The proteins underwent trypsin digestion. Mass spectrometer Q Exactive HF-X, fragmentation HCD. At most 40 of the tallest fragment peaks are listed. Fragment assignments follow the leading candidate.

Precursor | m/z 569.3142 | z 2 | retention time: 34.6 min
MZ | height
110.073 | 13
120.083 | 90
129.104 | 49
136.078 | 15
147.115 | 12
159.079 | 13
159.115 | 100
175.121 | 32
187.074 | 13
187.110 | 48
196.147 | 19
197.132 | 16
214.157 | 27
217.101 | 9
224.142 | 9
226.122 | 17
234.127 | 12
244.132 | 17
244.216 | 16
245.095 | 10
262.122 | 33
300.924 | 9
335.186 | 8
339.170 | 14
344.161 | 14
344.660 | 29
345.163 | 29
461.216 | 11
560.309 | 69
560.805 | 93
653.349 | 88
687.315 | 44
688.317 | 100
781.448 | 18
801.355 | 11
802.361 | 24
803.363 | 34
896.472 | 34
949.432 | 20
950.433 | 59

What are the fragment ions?
120.083 -> imm F | 136.078 -> imm Y | 175.121 -> y1 | 214.157 -> a2 | 224.142 -> b2-H2O | 339.170 -> b3-H2O | 560.309 -> prec-H2O++ | 653.349 -> y5 | 781.448 -> y6 | 896.472 -> y7

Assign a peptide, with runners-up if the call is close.
QIDKPYFAR
Conf.: confident

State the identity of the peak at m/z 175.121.
The ion at m/z 175.121 is y1, corresponding to the last residue (R), charge 1+.

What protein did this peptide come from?
AAA family ATPase (KII88_06725, A0AB35FZT0, Leuconostoc gelidum), residues 92 to 100 (other genes whose proteins hold it: 2).